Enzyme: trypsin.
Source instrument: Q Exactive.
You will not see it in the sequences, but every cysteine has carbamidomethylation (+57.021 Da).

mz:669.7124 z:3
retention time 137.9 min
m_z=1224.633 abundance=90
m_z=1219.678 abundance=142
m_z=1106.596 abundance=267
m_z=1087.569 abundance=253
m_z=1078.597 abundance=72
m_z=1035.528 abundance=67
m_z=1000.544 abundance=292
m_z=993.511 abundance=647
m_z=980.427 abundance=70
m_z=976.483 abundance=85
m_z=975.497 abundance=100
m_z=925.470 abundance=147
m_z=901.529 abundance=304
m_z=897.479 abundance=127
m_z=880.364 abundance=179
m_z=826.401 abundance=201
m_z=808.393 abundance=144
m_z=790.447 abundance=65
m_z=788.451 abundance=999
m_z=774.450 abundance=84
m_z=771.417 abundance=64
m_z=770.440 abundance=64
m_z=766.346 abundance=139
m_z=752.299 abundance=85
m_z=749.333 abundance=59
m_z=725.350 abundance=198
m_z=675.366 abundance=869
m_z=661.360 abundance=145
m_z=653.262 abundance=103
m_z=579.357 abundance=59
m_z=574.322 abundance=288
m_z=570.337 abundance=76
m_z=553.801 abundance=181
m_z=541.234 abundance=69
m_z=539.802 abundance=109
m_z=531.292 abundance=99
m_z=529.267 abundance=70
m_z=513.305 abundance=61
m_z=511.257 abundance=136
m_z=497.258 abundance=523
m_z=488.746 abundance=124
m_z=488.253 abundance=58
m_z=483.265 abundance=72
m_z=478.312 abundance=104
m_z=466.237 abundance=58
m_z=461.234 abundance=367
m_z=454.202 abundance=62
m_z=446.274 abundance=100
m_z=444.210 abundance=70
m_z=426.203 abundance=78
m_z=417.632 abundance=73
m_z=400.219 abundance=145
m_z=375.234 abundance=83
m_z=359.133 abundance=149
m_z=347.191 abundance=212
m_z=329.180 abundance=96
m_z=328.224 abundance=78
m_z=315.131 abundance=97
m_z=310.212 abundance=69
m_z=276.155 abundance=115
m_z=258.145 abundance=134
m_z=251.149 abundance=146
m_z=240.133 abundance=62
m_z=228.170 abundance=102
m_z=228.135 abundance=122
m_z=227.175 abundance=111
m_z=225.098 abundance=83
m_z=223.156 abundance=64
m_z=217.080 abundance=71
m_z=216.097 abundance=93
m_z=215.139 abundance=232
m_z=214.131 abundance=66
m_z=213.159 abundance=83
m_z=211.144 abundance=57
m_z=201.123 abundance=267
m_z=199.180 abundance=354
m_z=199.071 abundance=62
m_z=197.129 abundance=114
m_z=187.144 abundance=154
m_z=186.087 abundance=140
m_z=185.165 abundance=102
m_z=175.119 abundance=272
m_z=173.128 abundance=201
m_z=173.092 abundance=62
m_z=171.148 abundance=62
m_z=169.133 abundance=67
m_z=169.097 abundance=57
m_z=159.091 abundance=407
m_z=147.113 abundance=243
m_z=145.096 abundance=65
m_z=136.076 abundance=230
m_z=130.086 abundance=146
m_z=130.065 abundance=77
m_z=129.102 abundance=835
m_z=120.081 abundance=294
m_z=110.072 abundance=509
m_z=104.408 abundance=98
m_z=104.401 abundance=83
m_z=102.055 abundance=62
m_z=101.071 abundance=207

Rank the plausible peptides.
VKLHTNQGDIIITLNAEK [high]

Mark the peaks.
m/z 788.451: y7
m/z 675.366: y6
m/z 129.102: y1-H2O
m/z 993.511: b9
m/z 497.258: b9++
m/z 110.072: H immonium
m/z 461.234: y4
m/z 199.180: int II-CO
m/z 901.529: y8
m/z 574.322: y5
m/z 1106.596: b10
m/z 147.113: y1
m/z 215.139: int IT
m/z 347.191: y3
m/z 101.071: Q immonium
m/z 553.801: b10++
m/z 187.144: int IT-CO
m/z 130.086: y1-NH3
m/z 251.149: int LH
m/z 400.219: int TLNA
m/z 1219.678: b11
m/z 186.087: int QG
m/z 258.145: y2-H2O
m/z 488.746: b9-NH3++
m/z 228.135: int LN
m/z 276.155: y2
m/z 197.129: int IT-H2O
m/z 227.175: int II
m/z 478.312: b4
m/z 228.170: b2
m/z 975.497: b9-H2O
m/z 315.131: int NAE
m/z 329.180: y3-H2O
m/z 216.097: int TN
m/z 976.483: b9-NH3
m/z 328.224: int IIT
m/z 1078.597: a10
m/z 444.210: y4-NH3
m/z 310.212: int IIT-H2O
m/z 770.440: y7-H2O
m/z 223.156: int LH-CO
m/z 771.417: y7-NH3
m/z 102.055: E immonium
m/z 579.357: b5
m/z 466.237: int LHTN
m/z 488.253: b9-H2O++
m/z 211.144: b2-NH3

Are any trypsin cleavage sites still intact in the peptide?
The chain stayed uncut after K2, which makes 1.